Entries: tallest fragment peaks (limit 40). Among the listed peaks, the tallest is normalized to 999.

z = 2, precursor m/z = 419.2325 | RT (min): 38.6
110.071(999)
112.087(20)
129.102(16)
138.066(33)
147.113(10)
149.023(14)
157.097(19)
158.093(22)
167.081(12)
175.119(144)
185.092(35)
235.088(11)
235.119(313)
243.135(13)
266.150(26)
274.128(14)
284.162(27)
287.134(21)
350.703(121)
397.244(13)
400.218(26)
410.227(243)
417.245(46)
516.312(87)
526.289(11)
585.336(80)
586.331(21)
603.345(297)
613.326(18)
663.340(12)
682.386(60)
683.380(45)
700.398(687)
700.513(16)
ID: HPSVLER [99%]
Calculated mass: 836.4505 Da; Error: -0.0 ppm; Explained intensity: 94%; Order not shown by the fragments: L5-E6
Peaks accounted for:
* 110.07 = imm(H)
* 112.09 = imm(R-NH3)
* 157.10 = PS-CO internal
* 158.09 = y_1-NH3
* 167.08 = PS-H2O internal
* 175.12 = y_1
* 185.09 = PS internal
* 235.12 = b_2
* 243.14 = LE internal
* 266.15 = PSV-H2O internal
* 284.16 = PSV internal
* 287.13 = y_2-NH3
* 350.70 = y_6 2+
* 397.24 = PSVL internal
* 400.22 = y_3-NH3
* 410.23 = precursor-H2O 2+
* 417.25 = y_3
* 516.31 = y_4
* 526.29 = PSVLE internal
* 585.34 = y_5-H2O
* 603.35 = y_5
* 663.34 = b_6
* 682.39 = y_6-H2O
* 700.40 = y_6

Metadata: Peptides were produced with trypsin as the protease. The technique used to fragment the peptides was HCD.